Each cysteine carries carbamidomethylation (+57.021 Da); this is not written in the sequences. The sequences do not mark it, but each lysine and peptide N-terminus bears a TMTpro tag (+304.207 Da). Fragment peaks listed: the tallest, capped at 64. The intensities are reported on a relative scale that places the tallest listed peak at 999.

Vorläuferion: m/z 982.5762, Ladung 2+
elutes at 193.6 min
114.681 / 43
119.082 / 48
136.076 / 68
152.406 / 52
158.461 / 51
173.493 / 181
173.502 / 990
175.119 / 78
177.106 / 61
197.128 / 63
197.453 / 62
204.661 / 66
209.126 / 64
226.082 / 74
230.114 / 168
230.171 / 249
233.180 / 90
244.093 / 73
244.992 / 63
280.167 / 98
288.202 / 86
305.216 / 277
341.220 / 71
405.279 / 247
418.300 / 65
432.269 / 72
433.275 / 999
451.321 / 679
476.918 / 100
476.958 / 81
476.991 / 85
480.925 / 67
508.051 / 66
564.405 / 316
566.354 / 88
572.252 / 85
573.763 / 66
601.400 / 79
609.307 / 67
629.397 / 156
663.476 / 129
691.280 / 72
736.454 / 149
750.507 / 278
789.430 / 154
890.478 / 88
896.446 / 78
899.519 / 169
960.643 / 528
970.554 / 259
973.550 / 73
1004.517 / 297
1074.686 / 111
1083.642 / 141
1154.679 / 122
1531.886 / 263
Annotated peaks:
mz,ion
451.321,y1
564.405,y2
663.476,y3
750.507,y4
960.643,y6
1074.686,y7
1531.886,y11
433.275,b1
629.397,b3
789.430,b4
890.478,b5
1004.517,b6
405.279,a1
601.400,a3
197.128,int(PV)
572.252,int(PVCTN)
305.216,whole tag
ID: QPVCTNPLSVLK
Posterior probability: 99%
Chemical formula: C75[13C]14H152N18[15N]4O24S; Theoretical neutral mass: 1963.1422 Da; Bonds covered: 9 of 11; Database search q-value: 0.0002; Protein: CTTNBP2 N-terminal-like protein (Cttnbp2nl, Q99LJ0); Neutral mass: 1963.138 Da; Order not fixed by the main ion series: P2-V3, P7-L8

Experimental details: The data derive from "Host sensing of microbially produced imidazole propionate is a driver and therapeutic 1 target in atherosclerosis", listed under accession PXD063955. Source organism: Mus musculus. The protein sample was treated with trypsin for digestion. Acquisition details: instrument Orbitrap Fusion, fragmentation HCD.